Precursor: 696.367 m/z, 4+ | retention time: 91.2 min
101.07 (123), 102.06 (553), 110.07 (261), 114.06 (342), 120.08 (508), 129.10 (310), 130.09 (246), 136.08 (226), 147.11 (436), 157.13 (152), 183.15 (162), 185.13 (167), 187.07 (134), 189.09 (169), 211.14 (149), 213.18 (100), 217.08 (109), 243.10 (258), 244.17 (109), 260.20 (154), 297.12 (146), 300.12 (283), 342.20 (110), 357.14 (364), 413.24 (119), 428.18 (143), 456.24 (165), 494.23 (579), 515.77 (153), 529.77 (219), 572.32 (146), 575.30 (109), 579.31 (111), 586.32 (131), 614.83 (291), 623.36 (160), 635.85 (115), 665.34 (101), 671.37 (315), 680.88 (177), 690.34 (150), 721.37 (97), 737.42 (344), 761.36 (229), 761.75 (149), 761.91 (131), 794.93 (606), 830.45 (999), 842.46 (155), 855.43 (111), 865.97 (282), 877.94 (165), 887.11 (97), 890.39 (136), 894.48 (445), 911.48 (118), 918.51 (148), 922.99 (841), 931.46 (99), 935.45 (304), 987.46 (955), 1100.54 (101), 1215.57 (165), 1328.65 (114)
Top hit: LPLTRSQNNFVAILDLPEGEHQYK 0.99
PTMs: none
Share of listed intensity explained: 40%
Bonds covered: 12 of 23
Source protein: 5'-AMP-activated protein kinase subunit beta-1 (Prkab1, Q9R078)
Protein's organism: Mus musculus
Order not shown by the fragments: L1-P2, L3-F10, G19-E20, H21-Y23
Matched peaks:
101.07 123 imm(Q)
102.06 553 imm(E)
110.07 261 imm(H)
114.06 342 none
120.08 508 imm(F)
129.10 310 y1-H2O
130.09 246 y1-NH3
136.08 226 imm(Y)
147.11 436 y1
157.13 152 none
183.15 162 a2
185.13 167 none
187.07 134 none
189.09 169 none
211.14 149 b2
213.18 100 none
217.08 109 none
243.10 258 none
244.17 109 none
260.20 154 none
297.12 146 none
300.12 283 none
342.20 110 ILD internal
357.14 364 none
413.24 119 AILD internal
428.18 143 none
456.24 165 none
494.23 579 y8 2+
515.77 153 none
529.77 219 none
572.32 146 none
575.30 109 y4
579.31 111 none
586.32 131 b10 2+
614.83 291 none
623.36 160 none
635.85 115 b11 2+
665.34 101 none
671.37 315 b12 2+
680.88 177 none
690.34 150 none
721.37 97 y12 2+
737.42 344 none
761.36 229 y6
761.75 149 none
761.91 131 none
794.93 606 none
830.45 999 none
842.46 155 none
855.43 111 none
865.97 282 none
877.94 165 none
887.11 97 none
890.39 136 y7
894.48 445 none
911.48 118 none
918.51 148 none
922.99 841 none
931.46 99 none
935.45 304 none
987.46 955 y8
1100.54 101 y9
1215.57 165 y10
1328.65 114 y11

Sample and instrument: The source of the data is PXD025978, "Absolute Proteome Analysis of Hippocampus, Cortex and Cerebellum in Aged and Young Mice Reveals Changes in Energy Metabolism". The sample comes from Mus musculus. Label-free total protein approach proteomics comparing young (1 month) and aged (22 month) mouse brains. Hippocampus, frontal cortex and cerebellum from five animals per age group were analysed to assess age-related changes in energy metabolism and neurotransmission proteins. Experimental condition: strain: C57BL/10J; extract: SDS lysate, MED FASP LysC and trypsin digest. The proteins had been digested by trypsin. How were the spectra acquired? On Q Exactive HF, using HCD.